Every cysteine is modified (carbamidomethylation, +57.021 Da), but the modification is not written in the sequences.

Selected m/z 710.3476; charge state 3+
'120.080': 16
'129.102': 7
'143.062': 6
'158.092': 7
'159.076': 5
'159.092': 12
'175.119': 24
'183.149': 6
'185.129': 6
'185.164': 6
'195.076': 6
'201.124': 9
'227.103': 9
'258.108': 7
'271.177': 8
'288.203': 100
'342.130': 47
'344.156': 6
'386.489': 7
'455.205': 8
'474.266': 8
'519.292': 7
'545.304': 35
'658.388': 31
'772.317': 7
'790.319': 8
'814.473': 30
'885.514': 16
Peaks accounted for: 175.119 = y1 +R; 288.203 = y2 +L; 474.266 = y4 +AD; 545.304 = y5 +A; 658.388 = y6 +I; 814.473 = y8 +GV; 885.514 = y9 +A; 790.319 = b7; 158.092 = y1-NH3; 271.177 = y2-NH3; 159.076 = GT internal; 185.129 = IA internal; 227.103 = PE internal; 258.108 = AAD internal; 342.130 = PED internal; 344.156 = GTGQ internal; 159.092 = imm W
Leading candidate: WEGTGQMPEDIAGVIAADLR, 90%
Modifications: none
Elemental formula: C92H145N25O31S
Monoisotopic mass: 2128.0259 Da
Precursor mass error: -2.3 ppm
Species: Proteus mirabilis
Precursor neutral mass: 2128.021 Da
Residues the ladder does not order: W1-M7, P8-I11, G13-V14, A17-D18

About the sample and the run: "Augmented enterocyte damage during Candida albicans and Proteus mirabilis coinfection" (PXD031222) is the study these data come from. Species in the dataset: Candida albicans and Proteus mirabilis HI4320. The sample: strain: HI4320; medium: KBM cell culture medium; treatment: none (unconditioned medium); time: 5 h. The proteins were cleaved with trypsin. Spectra were acquired on Q Exactive HF.